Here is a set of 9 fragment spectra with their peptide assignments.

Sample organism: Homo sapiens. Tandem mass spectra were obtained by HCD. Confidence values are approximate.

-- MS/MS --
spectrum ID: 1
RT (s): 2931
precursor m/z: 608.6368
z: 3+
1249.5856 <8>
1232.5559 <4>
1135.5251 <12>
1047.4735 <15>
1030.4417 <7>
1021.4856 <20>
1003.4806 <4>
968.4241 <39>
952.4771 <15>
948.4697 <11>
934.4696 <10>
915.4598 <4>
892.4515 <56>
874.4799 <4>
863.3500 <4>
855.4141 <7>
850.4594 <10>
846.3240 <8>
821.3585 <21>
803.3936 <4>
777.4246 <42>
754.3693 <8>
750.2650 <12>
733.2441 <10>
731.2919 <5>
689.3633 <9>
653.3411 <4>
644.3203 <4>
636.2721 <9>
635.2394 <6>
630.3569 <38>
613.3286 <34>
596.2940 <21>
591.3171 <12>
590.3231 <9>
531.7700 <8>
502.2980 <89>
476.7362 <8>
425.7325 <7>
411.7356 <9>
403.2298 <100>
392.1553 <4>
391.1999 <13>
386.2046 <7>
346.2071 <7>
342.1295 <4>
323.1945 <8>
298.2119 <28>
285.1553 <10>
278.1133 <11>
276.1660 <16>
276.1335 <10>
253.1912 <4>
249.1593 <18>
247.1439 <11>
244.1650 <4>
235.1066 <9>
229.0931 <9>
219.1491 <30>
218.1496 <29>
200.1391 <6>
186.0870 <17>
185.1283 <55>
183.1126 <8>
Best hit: AIIYNNNEDFQVGQAK (almost certain)
Peak annotations:
- 185.1283: b2
- 186.0870: int GQ
- 200.1391: y2-18
- 218.1496: y2
- 229.0931: int NN
- 276.1335: int FQ
- 278.1133: int YN
- 285.1553: int QVG
- 298.2119: b3
- 346.2071: y3
- 386.2046: y4-17
- 391.1999: int IYN
- 392.1553: int YNN
- 403.2298: y4
- 502.2980: y5
- 613.3286: y6-17
- 630.3569: y6
- 689.3633: b6
- 777.4246: y7
- 892.4515: y8
- 1003.4806: y9-18
- 1021.4856: y9
- 1030.4417: b9-17
- 1047.4735: b9
- 1232.5559: y11-17
- 1249.5856: y11

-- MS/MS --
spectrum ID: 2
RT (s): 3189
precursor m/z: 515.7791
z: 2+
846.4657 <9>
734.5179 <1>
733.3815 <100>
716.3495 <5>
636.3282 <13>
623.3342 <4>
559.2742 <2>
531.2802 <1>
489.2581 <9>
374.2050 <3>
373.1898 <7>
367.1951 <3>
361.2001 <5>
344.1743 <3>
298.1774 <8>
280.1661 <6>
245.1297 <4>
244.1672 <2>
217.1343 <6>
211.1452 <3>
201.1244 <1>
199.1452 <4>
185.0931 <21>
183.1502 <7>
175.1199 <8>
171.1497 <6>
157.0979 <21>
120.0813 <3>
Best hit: SPLPFQWR (almost certain)
Peak annotations:
- 120.0813: imm(F)
- 157.0979: a2
- 175.1199: y1
- 183.1502: int PL-28
- 185.0931: b2
- 211.1452: int PL
- 217.1343: int PF-28
- 245.1297: int PF
- 280.1661: b3-18
- 298.1774: b3
- 344.1743: y2-17
- 361.2001: y2
- 367.1951: y5^2
- 373.1898: int PFQ
- 489.2581: y3
- 636.3282: y4
- 716.3495: y5-17
- 733.3815: y5
- 846.4657: y6

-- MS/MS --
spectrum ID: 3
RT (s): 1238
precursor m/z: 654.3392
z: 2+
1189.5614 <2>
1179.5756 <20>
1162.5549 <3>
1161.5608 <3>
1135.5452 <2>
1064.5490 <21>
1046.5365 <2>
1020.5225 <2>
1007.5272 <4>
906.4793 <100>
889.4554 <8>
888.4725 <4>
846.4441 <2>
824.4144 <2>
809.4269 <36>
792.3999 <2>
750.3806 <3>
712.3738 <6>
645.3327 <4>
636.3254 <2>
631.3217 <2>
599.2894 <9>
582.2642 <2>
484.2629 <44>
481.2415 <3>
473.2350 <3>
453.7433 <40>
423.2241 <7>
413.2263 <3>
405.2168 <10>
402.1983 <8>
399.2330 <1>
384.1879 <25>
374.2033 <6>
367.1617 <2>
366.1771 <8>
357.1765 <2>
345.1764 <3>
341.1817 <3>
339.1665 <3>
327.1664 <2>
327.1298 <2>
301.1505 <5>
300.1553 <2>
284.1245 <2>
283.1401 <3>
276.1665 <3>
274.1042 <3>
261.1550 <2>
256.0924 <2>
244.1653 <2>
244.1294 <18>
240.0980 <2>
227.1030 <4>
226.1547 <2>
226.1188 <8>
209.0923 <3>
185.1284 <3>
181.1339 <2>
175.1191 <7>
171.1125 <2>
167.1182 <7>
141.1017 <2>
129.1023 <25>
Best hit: KDGTPPIDAHTR (almost certain)
Peak annotations:
- 175.1191: y1
- 226.1188: b2-18
- 227.1030: b2-17
- 244.1294: b2
- 256.0924: int DGT-18
- 274.1042: int DGT
- 276.1665: y2
- 283.1401: b3-18
- 284.1245: b3-17
- 300.1553: int IDA
- 301.1505: b3
- 374.2033: a4
- 384.1879: b4-18
- 402.1983: b4
- 405.2168: y7^2
- 413.2263: y3
- 423.2241: int PPID
- 453.7433: y8^2
- 481.2415: b5-18
- 484.2629: y4
- 582.2642: y5-17
- 599.2894: y5
- 631.3217: int PPIDAH
- 645.3327: parent-18^2
- 712.3738: y6
- 792.3999: y7-17
- 809.4269: y7
- 824.4144: b8
- 888.4725: y8-18
- 889.4554: y8-17
- 906.4793: y8
- 1007.5272: y9
- 1046.5365: y10-18
- 1064.5490: y10
- 1161.5608: y11-18
- 1162.5549: y11-17
- 1179.5756: y11

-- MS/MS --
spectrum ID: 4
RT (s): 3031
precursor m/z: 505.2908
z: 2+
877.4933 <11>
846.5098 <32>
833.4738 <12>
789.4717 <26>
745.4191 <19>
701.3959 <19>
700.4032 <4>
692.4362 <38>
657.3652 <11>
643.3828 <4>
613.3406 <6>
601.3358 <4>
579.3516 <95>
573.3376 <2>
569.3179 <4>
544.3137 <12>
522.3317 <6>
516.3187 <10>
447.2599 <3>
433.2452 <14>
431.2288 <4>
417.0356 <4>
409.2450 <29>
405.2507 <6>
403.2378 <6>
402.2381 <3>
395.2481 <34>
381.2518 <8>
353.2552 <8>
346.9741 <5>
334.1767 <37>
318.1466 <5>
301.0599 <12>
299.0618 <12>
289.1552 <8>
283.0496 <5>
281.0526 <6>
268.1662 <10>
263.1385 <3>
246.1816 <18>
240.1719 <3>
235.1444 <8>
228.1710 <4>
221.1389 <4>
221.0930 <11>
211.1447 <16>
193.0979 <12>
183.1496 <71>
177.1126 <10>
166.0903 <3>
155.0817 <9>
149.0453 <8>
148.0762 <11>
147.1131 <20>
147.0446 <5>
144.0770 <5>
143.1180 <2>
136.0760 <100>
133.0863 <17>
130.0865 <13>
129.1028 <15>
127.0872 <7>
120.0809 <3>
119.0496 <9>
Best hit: YGPIGIYVK (almost certain)
Peak annotations:
- 127.0872: int GP-28
- 129.1028: y1-18
- 130.0865: y1-17
- 136.0760: imm(Y)
- 147.1131: y1
- 155.0817: int GP
- 183.1496: int PI-28
- 193.0979: a2
- 211.1447: int PI
- 221.0930: b2
- 228.1710: y2-18
- 235.1444: int YV-28
- 246.1816: y2
- 263.1385: int YV
- 268.1662: int GPI
- 318.1466: b3
- 334.1767: int GIY
- 381.2518: int PIGI
- 395.2481: y7^2
- 403.2378: a4
- 409.2450: y3
- 431.2288: b4
- 433.2452: int GIYV
- 447.2599: int IGIY
- 522.3317: y4
- 544.3137: int PIGIY
- 573.3376: a6
- 579.3516: y5
- 601.3358: b6
- 643.3828: int PIGIYV
- 692.4362: y6
- 846.5098: y8

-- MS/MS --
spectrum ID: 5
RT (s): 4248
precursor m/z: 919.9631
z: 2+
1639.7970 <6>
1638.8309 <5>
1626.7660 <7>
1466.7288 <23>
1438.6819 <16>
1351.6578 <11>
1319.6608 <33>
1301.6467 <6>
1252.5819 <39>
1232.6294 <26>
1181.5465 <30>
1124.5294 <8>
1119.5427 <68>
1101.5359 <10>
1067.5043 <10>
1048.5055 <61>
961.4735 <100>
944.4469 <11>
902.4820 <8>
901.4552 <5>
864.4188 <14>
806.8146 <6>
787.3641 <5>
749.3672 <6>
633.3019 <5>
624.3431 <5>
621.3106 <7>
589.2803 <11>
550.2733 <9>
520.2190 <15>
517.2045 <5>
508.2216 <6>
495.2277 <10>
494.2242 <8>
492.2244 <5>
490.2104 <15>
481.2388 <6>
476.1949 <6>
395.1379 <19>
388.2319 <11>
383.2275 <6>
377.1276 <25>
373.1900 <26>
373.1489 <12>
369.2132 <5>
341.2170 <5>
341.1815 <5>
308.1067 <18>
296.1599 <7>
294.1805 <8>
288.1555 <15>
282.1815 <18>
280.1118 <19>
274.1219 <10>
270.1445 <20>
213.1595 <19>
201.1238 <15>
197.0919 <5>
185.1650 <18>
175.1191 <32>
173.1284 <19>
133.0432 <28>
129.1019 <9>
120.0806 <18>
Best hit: VIC[+57.0215]FSIASPPSYENVR (almost certain)
Peak annotations:
- 120.0806: imm(F)
- 133.0432: imm(C(cam))
- 173.1284: int SI-28
- 175.1191: y1
- 185.1650: a2
- 201.1238: int SI
- 213.1595: b2
- 274.1219: int IC[+57.0215]
- 280.1118: int C[+57.0215]F-28
- 308.1067: int C[+57.0215]F
- 369.2132: int IASP
- 373.1900: b3
- 377.1276: int C[+57.0215]FS-18
- 388.2319: y3
- 395.1379: int C[+57.0215]FS
- 481.2388: y8^2
- 508.2216: int IC[+57.0215]FS
- 589.2803: b5-18
- 864.4188: y7
- 944.4469: y8-17
- 961.4735: y8
- 1048.5055: y9
- 1101.5359: y10-18
- 1119.5427: y10
- 1232.6294: y11
- 1301.6467: y12-18
- 1319.6608: y12
- 1466.7288: y13
- 1626.7660: y14

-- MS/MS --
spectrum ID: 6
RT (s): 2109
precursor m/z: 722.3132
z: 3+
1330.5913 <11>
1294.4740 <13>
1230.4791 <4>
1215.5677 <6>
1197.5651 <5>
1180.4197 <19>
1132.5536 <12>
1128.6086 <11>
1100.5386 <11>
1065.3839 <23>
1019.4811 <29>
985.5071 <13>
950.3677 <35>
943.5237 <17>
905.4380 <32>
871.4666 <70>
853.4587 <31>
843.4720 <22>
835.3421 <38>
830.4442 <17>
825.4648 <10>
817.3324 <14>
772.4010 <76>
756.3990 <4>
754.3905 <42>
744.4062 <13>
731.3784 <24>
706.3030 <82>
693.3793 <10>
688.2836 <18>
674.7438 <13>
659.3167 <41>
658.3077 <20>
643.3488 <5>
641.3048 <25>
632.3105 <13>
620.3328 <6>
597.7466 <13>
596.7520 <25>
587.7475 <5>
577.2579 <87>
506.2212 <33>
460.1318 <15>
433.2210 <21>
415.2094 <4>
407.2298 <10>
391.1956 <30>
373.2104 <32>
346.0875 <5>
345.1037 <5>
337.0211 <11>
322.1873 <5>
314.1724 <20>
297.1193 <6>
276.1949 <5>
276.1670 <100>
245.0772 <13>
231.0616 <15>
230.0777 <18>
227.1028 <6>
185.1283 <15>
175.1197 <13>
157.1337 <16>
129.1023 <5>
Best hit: EFRPELVNDDDEEADDTR (almost certain)
Peak annotations:
- 175.1197: y1
- 227.1028: int PE
- 230.0777: int ND
- 231.0616: int DD
- 245.0772: int DE
- 276.1670: y2
- 345.1037: int NDD
- 346.0875: int DDD
- 391.1956: y3
- 415.2094: b3-18
- 433.2210: b3
- 460.1318: int NDDD
- 506.2212: y4
- 577.2579: y5
- 641.3048: b5-18
- 659.3167: b5
- 688.2836: y6-18
- 706.3030: y6
- 744.4062: a6
- 754.3905: b6-18
- 772.4010: b6
- 817.3324: y7-18
- 835.3421: y7
- 843.4720: a7
- 853.4587: b7-18
- 871.4666: b7
- 950.3677: y8
- 985.5071: b8
- 1065.3839: y9
- 1100.5386: b9
- 1180.4197: y10
- 1197.5651: b10-18
- 1215.5677: b10
- 1294.4740: y11
- 1330.5913: b11

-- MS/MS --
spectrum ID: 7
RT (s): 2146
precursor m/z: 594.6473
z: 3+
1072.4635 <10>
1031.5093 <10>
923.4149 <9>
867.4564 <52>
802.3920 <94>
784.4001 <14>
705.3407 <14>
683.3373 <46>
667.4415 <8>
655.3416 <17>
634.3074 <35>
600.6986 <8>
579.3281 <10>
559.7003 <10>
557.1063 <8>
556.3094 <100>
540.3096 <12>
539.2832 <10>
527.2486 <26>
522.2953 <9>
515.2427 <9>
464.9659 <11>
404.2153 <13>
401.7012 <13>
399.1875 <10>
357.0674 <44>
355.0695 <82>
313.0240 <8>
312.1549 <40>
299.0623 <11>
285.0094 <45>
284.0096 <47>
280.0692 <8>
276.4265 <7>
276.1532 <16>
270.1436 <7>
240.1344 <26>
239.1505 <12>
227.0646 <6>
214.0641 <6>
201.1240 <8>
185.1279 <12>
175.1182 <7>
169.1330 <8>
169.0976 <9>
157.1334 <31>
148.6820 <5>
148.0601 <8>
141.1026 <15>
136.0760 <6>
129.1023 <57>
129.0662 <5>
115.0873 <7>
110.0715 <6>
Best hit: ALKENPVDLPATEQKE (almost certain)
Peak annotations:
- 148.0601: y1
- 157.1334: a2
- 185.1279: b2
- 270.1436: b5-17^2
- 276.1532: y2
- 312.1549: int PVD
- 399.1875: int PATE
- 401.7012: y7^2
- 404.2153: y3
- 515.2427: y4-18
- 522.2953: int PVDLP
- 527.2486: int PATEQ
- 539.2832: b5-17
- 556.3094: b5
- 634.3074: y5
- 655.3416: int PATEQK
- 705.3407: y6
- 802.3920: y7
- 867.4564: b8

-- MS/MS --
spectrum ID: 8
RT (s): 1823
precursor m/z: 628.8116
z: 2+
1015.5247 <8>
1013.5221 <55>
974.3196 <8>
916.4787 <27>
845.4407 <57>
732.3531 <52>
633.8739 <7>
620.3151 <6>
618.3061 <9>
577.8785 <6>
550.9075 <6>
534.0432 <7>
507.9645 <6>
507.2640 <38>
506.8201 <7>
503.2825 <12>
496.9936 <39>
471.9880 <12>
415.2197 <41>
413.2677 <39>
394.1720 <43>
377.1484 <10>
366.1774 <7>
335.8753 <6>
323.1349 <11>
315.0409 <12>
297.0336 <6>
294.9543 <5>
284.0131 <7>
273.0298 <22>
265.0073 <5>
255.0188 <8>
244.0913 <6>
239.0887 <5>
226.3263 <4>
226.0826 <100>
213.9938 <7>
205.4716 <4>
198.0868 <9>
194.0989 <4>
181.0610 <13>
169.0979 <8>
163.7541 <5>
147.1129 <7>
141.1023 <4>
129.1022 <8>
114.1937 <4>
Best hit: [+42.0106]-SNPALNDNLEK (almost certain)
Peak annotations:
- 129.1022: y1-18
- 141.1023: int PA-28
- 147.1129: y1
- 169.0979: int PA
- 226.0826: b2-18
- 244.0913: b2
- 323.1349: b3-18
- 394.1720: b4-18
- 503.2825: y4
- 507.2640: y9^2
- 618.3061: y5
- 732.3531: y6
- 845.4407: y7
- 916.4787: y8
- 1013.5221: y9

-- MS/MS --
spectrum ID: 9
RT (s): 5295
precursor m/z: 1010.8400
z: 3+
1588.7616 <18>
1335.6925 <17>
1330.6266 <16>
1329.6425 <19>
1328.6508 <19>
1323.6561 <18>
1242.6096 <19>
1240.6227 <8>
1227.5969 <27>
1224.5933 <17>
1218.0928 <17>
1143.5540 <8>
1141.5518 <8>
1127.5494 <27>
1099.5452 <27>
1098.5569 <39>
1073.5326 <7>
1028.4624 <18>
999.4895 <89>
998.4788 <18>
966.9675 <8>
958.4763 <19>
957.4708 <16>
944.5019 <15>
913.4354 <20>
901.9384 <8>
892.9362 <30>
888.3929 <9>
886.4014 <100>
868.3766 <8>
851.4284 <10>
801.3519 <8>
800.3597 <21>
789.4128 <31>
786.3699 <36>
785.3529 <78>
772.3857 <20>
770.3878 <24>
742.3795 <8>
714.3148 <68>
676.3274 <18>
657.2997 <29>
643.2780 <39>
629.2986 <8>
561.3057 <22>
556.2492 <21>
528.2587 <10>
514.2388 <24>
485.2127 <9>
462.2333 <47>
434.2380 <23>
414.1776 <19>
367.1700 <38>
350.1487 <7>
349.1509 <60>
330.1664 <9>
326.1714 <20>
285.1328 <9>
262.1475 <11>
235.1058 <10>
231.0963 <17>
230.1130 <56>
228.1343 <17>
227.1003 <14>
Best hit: SFNIVDIKPANMEELTEVITAAEFHPN isolated at M+1 (highly likely)
Peak annotations:
- 228.1343: int NI
- 230.1130: y2
- 231.0963: int TE
- 235.1058: b2
- 285.1328: int FH
- 330.1664: int TEV
- 349.1509: b3
- 350.1487: y3-17
- 367.1700: y3
- 414.1776: int EFH
- 434.2380: a4
- 462.2333: b4
- 485.2127: int AEFH
- 514.2388: y4
- 561.3057: b5
- 643.2780: y5
- 676.3274: b6
- 714.3148: y6
- 772.3857: b7-17
- 785.3529: y7
- 786.3699: b14-17^2
- 789.4128: b7
- 851.4284: b15^2
- 886.4014: y8
- 892.9362: b16-18^2
- 901.9384: b16^2
- 957.4708: b17-18^2
- 999.4895: y9
- 1098.5569: y10
- 1227.5969: y11
- 1323.6561: b24-17^2
- 1328.6508: y12
- 1588.7616: b14